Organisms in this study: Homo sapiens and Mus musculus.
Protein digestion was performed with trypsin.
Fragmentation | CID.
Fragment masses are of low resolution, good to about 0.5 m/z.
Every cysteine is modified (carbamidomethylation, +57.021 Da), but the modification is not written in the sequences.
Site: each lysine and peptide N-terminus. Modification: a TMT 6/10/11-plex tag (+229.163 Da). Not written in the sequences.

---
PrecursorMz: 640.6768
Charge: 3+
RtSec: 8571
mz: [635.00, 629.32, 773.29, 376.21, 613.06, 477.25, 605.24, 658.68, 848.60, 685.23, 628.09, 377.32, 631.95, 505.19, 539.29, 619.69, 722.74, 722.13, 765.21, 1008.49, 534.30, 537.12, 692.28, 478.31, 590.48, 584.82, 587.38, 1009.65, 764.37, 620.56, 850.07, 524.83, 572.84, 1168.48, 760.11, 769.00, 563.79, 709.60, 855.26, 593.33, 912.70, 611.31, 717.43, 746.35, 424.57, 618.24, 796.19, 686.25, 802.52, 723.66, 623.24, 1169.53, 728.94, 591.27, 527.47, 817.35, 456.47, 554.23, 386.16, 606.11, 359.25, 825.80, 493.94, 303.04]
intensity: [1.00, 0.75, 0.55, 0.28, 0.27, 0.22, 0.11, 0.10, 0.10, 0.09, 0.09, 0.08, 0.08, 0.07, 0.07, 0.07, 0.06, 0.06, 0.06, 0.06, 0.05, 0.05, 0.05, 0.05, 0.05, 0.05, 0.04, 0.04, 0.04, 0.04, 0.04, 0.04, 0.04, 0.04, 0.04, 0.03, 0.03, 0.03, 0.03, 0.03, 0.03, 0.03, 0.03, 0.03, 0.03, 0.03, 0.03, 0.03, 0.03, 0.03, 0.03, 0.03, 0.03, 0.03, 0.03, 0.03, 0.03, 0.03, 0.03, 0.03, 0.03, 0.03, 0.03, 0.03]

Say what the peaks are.
376.21 -> y1, 377.32 -> y1 iso1, 477.25 -> y2, 478.31 -> y2 iso1, 584.82 -> b7++, 605.24 -> y3, 606.11 -> y3 iso1, 618.24 -> y7++, 635.00 -> parent-H2O+++, 658.68 -> b8++, 685.23 -> b4, 686.25 -> b4 iso1, 773.29 -> b10++, 848.60 -> b5, 1008.49 -> b6, 1009.65 -> b6 iso1, 1168.48 -> b7, 1169.53 -> b7 iso1

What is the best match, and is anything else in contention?
#1 LTQLYCCFQTK, secure